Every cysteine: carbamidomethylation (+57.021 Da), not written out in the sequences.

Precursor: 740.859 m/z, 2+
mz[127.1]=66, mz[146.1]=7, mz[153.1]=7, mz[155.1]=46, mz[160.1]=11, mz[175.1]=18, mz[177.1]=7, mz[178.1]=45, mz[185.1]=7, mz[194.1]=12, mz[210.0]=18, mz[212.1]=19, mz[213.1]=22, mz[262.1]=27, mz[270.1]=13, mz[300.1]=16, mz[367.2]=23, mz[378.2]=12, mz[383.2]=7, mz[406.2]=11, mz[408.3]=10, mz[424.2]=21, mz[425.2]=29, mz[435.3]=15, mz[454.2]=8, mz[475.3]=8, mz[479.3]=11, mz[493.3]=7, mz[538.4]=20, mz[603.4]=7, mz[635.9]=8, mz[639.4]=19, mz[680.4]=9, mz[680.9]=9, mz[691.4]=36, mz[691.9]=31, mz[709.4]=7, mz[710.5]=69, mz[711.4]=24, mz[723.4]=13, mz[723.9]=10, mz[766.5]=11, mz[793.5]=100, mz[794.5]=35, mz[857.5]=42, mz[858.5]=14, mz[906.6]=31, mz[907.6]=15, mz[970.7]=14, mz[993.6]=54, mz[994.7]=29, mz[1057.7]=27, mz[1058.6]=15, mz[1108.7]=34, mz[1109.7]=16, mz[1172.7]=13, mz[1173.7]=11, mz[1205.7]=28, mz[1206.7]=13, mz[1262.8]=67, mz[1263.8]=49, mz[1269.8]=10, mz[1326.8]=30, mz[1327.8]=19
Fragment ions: 710.5 y6, 127.1 a2, 155.1 b2, 857.5 y7, 1326.8 y12, 425.2 y3, 262.1 y2, 1057.7 y9, 711.4 y6 13C, 424.2 b5, 538.4 y4, 212.1 b3, 1327.8 y12 13C, 639.4 y5, 175.1 y1, 1058.6 y9 13C, 858.5 y7 13C, 970.7 y8, 1172.7 y10, 194.1 b3-H2O, 406.2 b5-H2O, 1173.7 y10 13C, 408.3 y3-NH3, 1269.8 y11, 493.3 b6-H2O
Interpretation: GPGPDSLM(+15.99)ATLYSR
Assignment confidence: very high
Mods: oxidation on M8
Formula: C63H101N17O22S
Backbone bonds with an ion: 12 of 13
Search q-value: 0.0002
Observed mass: 1479.703 Da
Stretches of unproven order: G1-P2

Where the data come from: Digested with trypsin. The technique used to fragment the peptides was HCD. Fragment tolerance: 0.5 m/z.